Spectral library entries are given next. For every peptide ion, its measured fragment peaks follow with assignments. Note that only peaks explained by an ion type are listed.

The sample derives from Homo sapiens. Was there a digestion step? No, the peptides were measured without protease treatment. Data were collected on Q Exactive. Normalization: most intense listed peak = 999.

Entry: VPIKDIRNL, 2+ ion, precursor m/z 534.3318
• 1067.658,644 (prec)
• 968.585,999 (y8)
• 951.563,35 (y8-NH3)
• 936.558,23 (b8)
• 871.535,314 (y7)
• 758.453,419 (y6)
• 630.357,177 (y5)
• 553.334,36 (b5)
• 515.329,199 (y4)
• 454.266,26 (internal-PIKD)
• 402.245,18 (y3)
• 339.239,11 (internal-PIK)
• 310.213,14 (b3)
• 211.144,45 (b4-NH3^2+)
• 197.128,74 (b2)
• 169.133,48 (a2)
Posterior probability: 99%

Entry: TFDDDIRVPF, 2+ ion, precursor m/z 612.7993
• 976.471,999 (y8)
• 962.450,61 (b8)
• 934.466,67 (a8)
• 861.448,122 (y7)
• 843.427,50 (y7-H2O)
• 746.418,69 (y6)
• 631.392,290 (y5)
• 518.309,70 (y4)
• 263.138,500 (y2)
• 249.123,75 (b2)
• 221.128,584 (a2)
• 120.078,278 (Imm-F)
Posterior probability: 99%

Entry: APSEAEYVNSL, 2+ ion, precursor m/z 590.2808
• 961.419,343 (b9)
• 847.381,544 (b8)
• 748.316,999 (b7)
• 720.321,562 (a7)
• 585.252,718 (b6)
• 514.214,492 (internal-PSEAE)
• 463.221,297 (internal-AEYV)
• 456.213,244 (b5)
• 385.172,378 (b4)
• 364.148,279 (internal-AEY)
• 316.150,351 (y3-NH3)
• 315.166,496 (y3-H2O)
• 219.134,986 (y2)
• 201.123,392 (y2-H2O)
• 169.097,470 (b2)
• 141.102,364 (a2)
• 136.076,522 (Imm-Y)
• 132.102,450 (y1)
Posterior probability: 99%

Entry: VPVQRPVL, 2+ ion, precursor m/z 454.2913
• 907.576,80 (prec)
• 808.505,999 (y7)
• 791.480,19 (y7-NH3)
• 711.452,378 (y6)
• 677.416,101 (b6)
• 612.383,340 (y5)
• 595.359,24 (y5-NH3)
• 484.324,31 (y4)
• 481.289,29 (internal-PVQR)
• 328.225,11 (y3)
• 197.128,91 (b2)
• 169.133,136 (a2)
• 132.102,19 (y1)
Posterior probability: 99%